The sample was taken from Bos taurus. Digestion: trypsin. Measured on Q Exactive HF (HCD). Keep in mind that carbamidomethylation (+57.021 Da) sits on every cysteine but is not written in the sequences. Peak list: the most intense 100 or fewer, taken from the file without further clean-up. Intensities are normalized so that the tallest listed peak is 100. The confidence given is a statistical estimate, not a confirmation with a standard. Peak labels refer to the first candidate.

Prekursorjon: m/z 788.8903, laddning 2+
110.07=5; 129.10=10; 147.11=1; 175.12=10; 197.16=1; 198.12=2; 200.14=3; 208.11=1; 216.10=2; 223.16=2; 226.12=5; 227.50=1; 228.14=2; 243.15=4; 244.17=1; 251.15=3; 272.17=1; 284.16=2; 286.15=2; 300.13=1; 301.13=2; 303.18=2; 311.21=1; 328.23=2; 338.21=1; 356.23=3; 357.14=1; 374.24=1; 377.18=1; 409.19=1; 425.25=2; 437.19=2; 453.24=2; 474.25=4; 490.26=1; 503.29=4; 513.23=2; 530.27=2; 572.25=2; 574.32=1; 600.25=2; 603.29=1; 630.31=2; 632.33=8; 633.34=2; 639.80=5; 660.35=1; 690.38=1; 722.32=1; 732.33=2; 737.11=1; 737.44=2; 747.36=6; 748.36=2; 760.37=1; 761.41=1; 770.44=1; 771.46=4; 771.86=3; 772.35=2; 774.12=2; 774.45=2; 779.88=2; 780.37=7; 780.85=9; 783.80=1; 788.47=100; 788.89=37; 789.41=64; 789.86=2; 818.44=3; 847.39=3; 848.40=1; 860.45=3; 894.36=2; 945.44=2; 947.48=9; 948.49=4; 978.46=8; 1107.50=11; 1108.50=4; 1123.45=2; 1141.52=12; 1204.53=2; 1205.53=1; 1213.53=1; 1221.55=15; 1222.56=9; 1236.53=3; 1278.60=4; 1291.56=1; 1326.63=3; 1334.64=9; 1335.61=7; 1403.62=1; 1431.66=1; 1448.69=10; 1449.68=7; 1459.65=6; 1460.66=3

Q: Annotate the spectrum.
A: 175.12 -> y1 +R; 303.18 -> y2 +Q; 503.29 -> y4 +SL; 632.33 -> y5 +E; 747.36 -> y6 +D; 860.45 -> y7 +I; 947.48 -> y8 +S; 1107.50 -> y9 +C; 1221.55 -> y10 +N; 1334.64 -> y11 +I; 1448.69 -> y12 +N; 243.15 -> b2 +KN; 356.23 -> b3 +I; 945.44 -> b8; 286.15 -> y2-NH3; 1204.53 -> y10-NH3; 1431.66 -> y12-NH3; 226.12 -> b2-NH3; 338.21 -> b3-H2O; 453.24 -> b4-NH3; 572.25 -> b10-H2O++; 328.23 -> a3; 779.88 -> precursor-H2O++; 780.37 -> precursor-NH3++; 788.89 -> precursor++; 633.34 -> y5 13C; 748.36 -> y6 13C; 1108.50 -> y9 13C; 1205.53 -> y10-NH3 13C; 1222.56 -> y10 13C

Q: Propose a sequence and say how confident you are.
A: KNINCSIDESLQR
Estimated confidence: 99%

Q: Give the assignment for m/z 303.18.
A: The peak at m/z 303.18 is assigned to y2, which represents the last 2 residues (QR), charge 1+.

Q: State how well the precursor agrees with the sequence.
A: Error -0.9 ppm vs. calculated m/z 788.8910.

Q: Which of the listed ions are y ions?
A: y1, y2, y4, y5, y6, y7, y8, y9, y10, y11 and y12.